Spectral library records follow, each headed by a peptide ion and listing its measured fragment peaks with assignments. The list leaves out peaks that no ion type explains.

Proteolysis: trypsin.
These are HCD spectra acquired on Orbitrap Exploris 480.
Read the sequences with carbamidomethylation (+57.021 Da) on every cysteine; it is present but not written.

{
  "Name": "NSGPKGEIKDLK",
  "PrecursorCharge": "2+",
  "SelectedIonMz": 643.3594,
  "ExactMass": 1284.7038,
  "ms2": [[129.102, 100, "y1-H2O"], [130.086, 12, "y1-NH3"], [147.113, 32, "y1"], [174.088, 5, "a2"], [202.082, 13, "b2"], [242.187, 7, "y2-H2O"], [260.197, 57, "y2"], [375.224, 12, "y3"], [503.319, 4, "y4"], [504.760, 4, "b10-H2O^2+"], [513.765, 21, "b10^2+"], [542.822, 15, "y10^2+"], [570.312, 13, "b11^2+"], [586.340, 10, "y11^2+"], [634.358, 32, "prec-H2O^2+"], [634.852, 56, "prec-NH3^2+"], [670.316, 9, "b7"], [783.398, 12, "b8"], [802.471, 12, "y7"], [911.494, 9, "b9"], [1008.509, 8, "b10-H2O"], [1009.513, 8, "b10-H2O M+1"], [1026.518, 31, "b10"], [1084.640, 4, "y10"], [1139.599, 9, "b11"]]
}
Estimated probability: 95%

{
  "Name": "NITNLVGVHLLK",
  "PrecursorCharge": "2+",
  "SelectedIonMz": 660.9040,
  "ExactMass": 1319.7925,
  "ms2": [[110.072, 5, "Imm-H"], [129.102, 18, "y1-H2O"], [130.088, 5, "y1-NH3"], [147.113, 15, "y1"], [200.139, 100, "a2"], [228.134, 39, "b2"], [260.199, 6, "y2"], [311.173, 4, "b3-H2O"], [329.182, 14, "b3"], [443.226, 6, "b4"], [510.339, 11, "y4"], [556.309, 8, "b5"], [666.430, 25, "y6"], [765.505, 25, "y7"], [878.582, 8, "y8"], [992.631, 17, "y9"], [1076.647, 4, "y10-NH3"], [1093.677, 41, "y10"]]
}
Estimated probability: 99%

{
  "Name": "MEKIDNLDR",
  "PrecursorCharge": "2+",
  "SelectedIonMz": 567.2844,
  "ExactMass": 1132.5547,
  "ms2": [[101.107, 2, "Imm-K"], [102.055, 4, "Imm-E"], [104.053, 27, "Imm-M"], [112.087, 2, "Imm-R-NH3"], [158.092, 2, "y1-NH3"], [175.119, 31, "y1"], [201.123, 8, "internal-ID-CO"], [229.118, 3, "internal-ID"], [233.095, 33, "a2"], [240.134, 23, "internal-EK-H2O"], [242.185, 2, "internal-KI"], [258.145, 6, "internal-EK"], [261.090, 20, "b2"], [290.145, 5, "y2"], [371.173, 2, "b3-H2O"], [371.228, 2, "internal-EKI"], [389.185, 8, "b3"], [403.231, 4, "y3"], [428.731, 13, "y7-NH3^2+"], [437.243, 78, "y7^2+"], [484.258, 6, "b4-H2O"], [492.759, 17, "y8-H2O^2+"], [501.764, 18, "y8^2+"], [502.269, 25, "b4"], [517.272, 26, "y4"], [615.272, 2, "y5-NH3"], [617.295, 5, "b5"], [632.300, 81, "y5"], [727.367, 2, "y6-H2O"], [728.361, 3, "y6-NH3"], [745.384, 100, "y6"], [856.455, 7, "y7-NH3"], [873.479, 55, "y7"], [959.450, 4, "b8"], [984.506, 2, "y8-H2O"], [1002.522, 19, "y8"]]
}
Estimated probability: 99%

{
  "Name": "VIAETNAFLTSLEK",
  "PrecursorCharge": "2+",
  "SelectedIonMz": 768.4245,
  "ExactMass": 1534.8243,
  "ms2": [[102.055, 13, "Imm-E"], [120.081, 30, "Imm-F"], [129.102, 100, "y1-H2O"], [130.087, 23, "y1-NH3"], [147.113, 73, "y1"], [185.165, 70, "a2"], [213.160, 38, "b2"], [258.143, 13, "y2-H2O"], [284.197, 14, "b3"], [314.173, 17, "internal-IAE"], [690.411, 12, "y6"], [710.374, 28, "y13-NH3^2+"], [759.400, 25, "prec-H2O^2+"], [759.898, 49, "prec-NH3^2+"], [837.467, 17, "y7"], [908.509, 15, "y8"], [1022.557, 19, "y9"], [1123.595, 23, "y10"], [1252.628, 21, "y11"], [1323.682, 53, "y12"]]
}
Estimated probability: 90%